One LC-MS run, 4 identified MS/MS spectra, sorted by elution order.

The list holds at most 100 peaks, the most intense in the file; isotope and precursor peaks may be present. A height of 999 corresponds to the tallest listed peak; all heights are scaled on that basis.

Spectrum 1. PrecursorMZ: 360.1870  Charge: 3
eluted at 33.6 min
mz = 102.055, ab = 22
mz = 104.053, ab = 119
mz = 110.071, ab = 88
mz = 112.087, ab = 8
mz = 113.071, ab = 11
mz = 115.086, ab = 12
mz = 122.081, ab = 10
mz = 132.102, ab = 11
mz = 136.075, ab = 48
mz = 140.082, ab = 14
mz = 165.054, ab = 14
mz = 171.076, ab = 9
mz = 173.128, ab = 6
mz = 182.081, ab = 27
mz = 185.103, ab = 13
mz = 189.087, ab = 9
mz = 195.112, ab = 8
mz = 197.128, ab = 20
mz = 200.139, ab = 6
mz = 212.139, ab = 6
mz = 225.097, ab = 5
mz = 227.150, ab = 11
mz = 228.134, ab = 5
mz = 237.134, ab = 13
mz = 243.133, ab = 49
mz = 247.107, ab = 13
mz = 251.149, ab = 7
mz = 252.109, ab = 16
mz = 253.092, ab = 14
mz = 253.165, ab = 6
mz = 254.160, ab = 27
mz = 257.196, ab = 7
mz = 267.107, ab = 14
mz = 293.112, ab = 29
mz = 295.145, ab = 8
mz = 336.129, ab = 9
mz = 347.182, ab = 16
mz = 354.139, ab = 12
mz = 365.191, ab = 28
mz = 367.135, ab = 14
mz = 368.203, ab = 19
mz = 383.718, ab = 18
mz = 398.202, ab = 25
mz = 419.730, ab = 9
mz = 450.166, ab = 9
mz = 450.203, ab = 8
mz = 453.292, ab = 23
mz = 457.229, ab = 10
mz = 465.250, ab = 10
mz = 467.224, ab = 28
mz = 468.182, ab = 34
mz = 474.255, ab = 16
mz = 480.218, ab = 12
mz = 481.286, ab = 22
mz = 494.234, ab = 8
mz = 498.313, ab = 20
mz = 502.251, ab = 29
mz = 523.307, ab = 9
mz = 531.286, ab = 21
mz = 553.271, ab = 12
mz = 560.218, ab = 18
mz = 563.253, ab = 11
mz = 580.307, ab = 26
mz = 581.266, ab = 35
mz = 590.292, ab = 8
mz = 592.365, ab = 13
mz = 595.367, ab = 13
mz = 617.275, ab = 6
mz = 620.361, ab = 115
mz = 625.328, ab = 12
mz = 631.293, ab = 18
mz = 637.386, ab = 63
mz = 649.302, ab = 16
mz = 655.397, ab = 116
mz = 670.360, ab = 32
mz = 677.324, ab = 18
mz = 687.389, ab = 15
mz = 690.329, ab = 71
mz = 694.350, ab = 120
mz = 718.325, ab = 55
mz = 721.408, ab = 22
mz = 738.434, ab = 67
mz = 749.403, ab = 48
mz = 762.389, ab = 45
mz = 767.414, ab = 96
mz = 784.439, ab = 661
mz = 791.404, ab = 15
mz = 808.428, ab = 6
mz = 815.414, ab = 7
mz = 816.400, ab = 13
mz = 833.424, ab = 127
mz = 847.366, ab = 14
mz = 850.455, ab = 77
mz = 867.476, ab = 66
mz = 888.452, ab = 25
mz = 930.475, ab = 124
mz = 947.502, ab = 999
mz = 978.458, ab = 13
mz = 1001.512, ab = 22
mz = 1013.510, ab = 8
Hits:
1. MPRNLREY (99%)
Mods: none | Formula: C46H75N15O13S | Cleavages seen: 6 of 7 | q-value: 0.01
Peak labels: imm. E (102.055), imm. M (104.053), imm. R-NH3 (112.087), imm. Y (136.075), y1 (182.081), NL-CO internal (200.139), NL internal (228.134), PR internal (254.160), y2-H2O (293.112), PRN internal (368.203), y7-H2O²⁺ (465.250), y3 (467.224), y7²⁺ (474.255), PRNL internal (481.286), y4 (580.307), PRNLR internal (637.386), y5-NH3 (677.324), y5 (694.350), y6-NH3 (833.424), y6 (850.455), y7-NH3 (930.475), y7 (947.502)

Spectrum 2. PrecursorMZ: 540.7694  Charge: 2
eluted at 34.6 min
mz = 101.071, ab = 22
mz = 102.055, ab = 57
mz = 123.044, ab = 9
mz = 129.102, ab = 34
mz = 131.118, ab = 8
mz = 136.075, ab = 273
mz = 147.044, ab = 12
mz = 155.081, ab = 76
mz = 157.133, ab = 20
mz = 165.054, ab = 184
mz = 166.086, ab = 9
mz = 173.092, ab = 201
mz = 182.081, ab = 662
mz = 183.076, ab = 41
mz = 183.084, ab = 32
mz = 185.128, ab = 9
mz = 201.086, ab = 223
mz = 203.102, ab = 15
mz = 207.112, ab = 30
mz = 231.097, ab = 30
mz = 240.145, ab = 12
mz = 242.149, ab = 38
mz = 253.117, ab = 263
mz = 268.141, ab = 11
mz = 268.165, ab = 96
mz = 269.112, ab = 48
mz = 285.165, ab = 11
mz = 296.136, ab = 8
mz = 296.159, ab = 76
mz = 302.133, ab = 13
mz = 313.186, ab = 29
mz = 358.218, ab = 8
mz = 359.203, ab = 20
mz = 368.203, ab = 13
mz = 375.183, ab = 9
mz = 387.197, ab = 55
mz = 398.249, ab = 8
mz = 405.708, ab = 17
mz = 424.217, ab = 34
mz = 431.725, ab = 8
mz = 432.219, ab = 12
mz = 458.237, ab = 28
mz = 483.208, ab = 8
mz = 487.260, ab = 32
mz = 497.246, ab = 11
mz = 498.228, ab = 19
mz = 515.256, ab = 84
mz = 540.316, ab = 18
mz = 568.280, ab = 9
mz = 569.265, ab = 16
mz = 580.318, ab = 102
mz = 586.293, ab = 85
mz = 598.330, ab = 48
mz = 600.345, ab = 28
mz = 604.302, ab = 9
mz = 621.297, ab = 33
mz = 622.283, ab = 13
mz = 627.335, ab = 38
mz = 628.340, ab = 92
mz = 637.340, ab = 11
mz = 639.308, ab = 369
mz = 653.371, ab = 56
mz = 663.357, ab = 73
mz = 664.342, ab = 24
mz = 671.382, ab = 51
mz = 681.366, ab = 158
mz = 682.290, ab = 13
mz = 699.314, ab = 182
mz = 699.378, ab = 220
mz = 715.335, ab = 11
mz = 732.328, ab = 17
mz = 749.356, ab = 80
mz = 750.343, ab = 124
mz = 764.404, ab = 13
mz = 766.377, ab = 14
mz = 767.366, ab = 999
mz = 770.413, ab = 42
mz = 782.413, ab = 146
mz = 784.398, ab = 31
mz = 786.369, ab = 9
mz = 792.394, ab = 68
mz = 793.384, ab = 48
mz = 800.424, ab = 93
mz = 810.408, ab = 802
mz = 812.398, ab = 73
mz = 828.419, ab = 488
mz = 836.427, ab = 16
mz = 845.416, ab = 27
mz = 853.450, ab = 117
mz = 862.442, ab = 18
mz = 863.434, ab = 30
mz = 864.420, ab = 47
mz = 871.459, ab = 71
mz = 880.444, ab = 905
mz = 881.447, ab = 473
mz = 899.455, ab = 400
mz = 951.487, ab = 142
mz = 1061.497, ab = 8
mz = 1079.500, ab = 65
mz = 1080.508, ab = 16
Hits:
1. EAIQRTEAY (99%)
Mods: none | Formula: C46H73N13O17 | Cleavages seen: 8 of 8 | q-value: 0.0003
Peak labels: imm. Q (101.071), a1 (102.055), imm. Y (136.075), AI-CO internal (157.133), a2 (173.092), y1 (182.081), b2-H2O (183.076), y1 iso1 (183.084), AI internal (185.128), b2 (201.086), TE-CO internal (203.102), TE internal (231.097), IQ internal (242.149), y2 (253.117), QR internal (285.165), b3-H2O (296.159), TEA internal (302.133), AIQ internal (313.186), y6-H2O²⁺ (375.183), RTE internal (387.197), IQR internal (398.249), b7-H2O²⁺ (405.708), b4-H2O (424.217), y7-H2O²⁺ (431.725), y7-NH3²⁺ (432.219), RTEA internal (458.237), y4 (483.208), QRTE internal (515.256), b5-H2O (580.318), b5 (598.330), y5-H2O (621.297), y5-NH3 (622.283), y5 (639.308), a6 (671.382), b6-H2O (681.366), b6 (699.378), y6-H2O (749.356), y6-NH3 (750.343), y6 (767.366), a7 (800.424), b7-H2O (810.408), b7 (828.419), y7-H2O (862.442), a8 (871.459), y7 (880.444), y7 iso1 (881.447), b8 (899.455), y8 (951.487)

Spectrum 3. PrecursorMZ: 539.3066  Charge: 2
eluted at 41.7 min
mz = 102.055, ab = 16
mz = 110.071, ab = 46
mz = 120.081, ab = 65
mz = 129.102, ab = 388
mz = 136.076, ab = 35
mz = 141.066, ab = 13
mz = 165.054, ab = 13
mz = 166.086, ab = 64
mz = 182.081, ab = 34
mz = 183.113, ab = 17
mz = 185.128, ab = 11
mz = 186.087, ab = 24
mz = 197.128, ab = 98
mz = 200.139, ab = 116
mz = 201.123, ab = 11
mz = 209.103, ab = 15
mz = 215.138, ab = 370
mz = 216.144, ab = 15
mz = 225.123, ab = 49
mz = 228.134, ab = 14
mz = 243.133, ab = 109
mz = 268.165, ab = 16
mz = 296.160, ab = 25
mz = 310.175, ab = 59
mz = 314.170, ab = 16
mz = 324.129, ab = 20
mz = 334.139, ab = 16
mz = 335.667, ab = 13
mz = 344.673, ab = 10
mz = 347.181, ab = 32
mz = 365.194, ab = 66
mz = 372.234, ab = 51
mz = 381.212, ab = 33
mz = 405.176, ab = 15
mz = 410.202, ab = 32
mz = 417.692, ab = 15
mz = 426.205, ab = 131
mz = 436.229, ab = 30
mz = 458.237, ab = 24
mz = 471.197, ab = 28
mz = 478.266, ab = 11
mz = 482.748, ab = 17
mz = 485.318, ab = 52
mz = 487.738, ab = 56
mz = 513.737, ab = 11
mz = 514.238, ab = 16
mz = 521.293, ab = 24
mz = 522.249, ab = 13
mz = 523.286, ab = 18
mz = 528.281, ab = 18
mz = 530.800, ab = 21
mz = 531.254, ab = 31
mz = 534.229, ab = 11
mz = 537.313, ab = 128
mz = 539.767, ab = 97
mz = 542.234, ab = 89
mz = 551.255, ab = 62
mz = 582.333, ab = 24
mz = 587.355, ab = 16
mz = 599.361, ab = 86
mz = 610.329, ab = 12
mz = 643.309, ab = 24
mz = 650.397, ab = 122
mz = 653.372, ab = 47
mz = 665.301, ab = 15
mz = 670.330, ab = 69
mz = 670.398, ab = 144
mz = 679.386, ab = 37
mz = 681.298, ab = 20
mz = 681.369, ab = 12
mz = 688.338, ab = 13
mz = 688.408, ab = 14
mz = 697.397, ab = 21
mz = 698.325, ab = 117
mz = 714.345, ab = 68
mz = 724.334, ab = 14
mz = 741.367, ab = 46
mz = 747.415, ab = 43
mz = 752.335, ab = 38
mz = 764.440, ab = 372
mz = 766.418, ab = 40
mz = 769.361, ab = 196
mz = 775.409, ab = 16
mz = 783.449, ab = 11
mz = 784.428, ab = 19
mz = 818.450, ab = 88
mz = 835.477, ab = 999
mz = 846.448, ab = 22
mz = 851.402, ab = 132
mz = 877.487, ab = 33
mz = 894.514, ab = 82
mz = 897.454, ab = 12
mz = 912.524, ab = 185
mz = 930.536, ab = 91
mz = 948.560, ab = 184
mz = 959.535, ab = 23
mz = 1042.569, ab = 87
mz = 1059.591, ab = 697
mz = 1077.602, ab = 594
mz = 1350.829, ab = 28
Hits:
1. ELANIRSKF (99%)
Mods: none | Formula: C48H80N14O14 | Cleavages seen: 8 of 8 | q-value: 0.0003
Peak labels: a1 (102.055), imm. F (120.081), y1 (166.086), LA internal (185.128), AN internal (186.087), a2 (215.138), a2 iso1 (216.144), b2-H2O (225.123), b2 (243.133), b3-H2O (296.160), b3 (314.170), RSK internal (372.234), y3 (381.212), b4-H2O (410.202), IRSK internal (485.318), b5-H2O (523.286), y4 (537.313), y5 (650.397), b6-H2O (679.386), b6 (697.397), y6-NH3 (747.415), y6 (764.440), b7-H2O (766.418), b7 (784.428), y7-NH3 (818.450), y7 (835.477), b8-H2O (894.514), b8 (912.524), y8 (948.560), p (1077.602)
Apparently also in the isolation window: NLHADFAKY [z=2] - y1 (182.081), b2 (228.134), y2 (310.175), b3 (365.194), b4 (436.229), y4 (528.281), b5 (551.255), y5 (643.309), b6 (698.325), y6 (714.345), b7 (769.361), y7 (851.402), b8 (897.454)

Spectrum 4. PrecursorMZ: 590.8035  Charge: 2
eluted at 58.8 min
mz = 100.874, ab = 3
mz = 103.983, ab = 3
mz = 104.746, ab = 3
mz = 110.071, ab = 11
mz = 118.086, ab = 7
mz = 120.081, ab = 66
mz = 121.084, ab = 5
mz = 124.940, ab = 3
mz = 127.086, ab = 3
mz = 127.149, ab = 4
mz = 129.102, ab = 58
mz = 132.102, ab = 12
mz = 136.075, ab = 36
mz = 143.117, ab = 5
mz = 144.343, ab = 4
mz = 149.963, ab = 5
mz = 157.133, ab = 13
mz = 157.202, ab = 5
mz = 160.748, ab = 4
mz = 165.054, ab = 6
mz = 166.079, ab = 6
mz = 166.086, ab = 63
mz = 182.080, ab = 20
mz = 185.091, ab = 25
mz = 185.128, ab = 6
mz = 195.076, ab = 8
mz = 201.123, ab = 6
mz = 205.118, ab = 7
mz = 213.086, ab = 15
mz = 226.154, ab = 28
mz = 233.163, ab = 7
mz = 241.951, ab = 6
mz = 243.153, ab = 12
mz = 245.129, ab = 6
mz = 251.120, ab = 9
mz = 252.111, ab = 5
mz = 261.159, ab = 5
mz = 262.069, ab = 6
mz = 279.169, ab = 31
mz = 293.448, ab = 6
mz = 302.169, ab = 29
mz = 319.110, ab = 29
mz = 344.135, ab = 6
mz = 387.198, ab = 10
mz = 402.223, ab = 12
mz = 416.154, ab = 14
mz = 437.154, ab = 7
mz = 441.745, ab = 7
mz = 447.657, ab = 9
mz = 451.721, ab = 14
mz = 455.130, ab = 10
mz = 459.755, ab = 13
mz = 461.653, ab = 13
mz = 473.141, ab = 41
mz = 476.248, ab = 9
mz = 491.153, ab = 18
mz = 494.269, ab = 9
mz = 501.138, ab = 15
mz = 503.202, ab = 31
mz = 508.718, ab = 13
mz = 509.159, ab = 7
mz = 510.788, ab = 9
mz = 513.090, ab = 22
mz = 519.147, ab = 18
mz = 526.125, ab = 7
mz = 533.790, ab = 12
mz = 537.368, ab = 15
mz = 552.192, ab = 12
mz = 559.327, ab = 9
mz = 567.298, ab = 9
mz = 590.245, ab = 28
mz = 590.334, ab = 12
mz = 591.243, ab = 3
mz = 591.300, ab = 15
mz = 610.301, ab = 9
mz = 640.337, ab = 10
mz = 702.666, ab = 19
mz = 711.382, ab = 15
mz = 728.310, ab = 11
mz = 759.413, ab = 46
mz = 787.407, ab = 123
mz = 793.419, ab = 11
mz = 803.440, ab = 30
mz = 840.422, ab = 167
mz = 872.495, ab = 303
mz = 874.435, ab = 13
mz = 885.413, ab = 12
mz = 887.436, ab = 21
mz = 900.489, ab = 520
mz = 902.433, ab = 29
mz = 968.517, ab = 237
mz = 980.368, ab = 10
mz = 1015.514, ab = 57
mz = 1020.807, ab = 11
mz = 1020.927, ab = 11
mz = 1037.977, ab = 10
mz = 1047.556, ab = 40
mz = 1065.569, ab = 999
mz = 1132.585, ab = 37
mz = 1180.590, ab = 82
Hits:
1. DPKEREFLF (99%)
Mods: none | Formula: C55H81N13O16 | Cleavages seen: 6 of 8 | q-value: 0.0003
Peak labels: imm. F (120.081), imm. F iso1 (121.084), y1 (166.086), a2 (185.091), b2-H2O (195.076), b2 (213.086), PK internal (226.154), y2-H2O (261.159), y2 (279.169), b7²⁺ (451.721), y7-NH3²⁺ (476.248), PKERE internal (640.337), y5 (711.382), PKEREF internal (787.407), y6 (840.422), a7 (874.435), b7-NH3 (885.413), b7 (902.433), y7 (968.517), b8 (1015.514), y8-H2O (1047.556), y8 (1065.569), p (1180.590)

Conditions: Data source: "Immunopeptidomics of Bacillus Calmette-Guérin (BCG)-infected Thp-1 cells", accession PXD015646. Experimental condition: organism: Homo sapiens infected with Mycobacterium bovis BCG; strain: THP-1; material: macrophage-like cells (PMA-differentiated); treatment: infection with BCG-GFP; extract: HLA class I-bound peptides (W6/32 immunoprecipitation); fraction: pooled odd HPLC fractions. No enzymatic digestion preceded the measurement of these peptides. Mass spectrometer used: Orbitrap Fusion Lumos.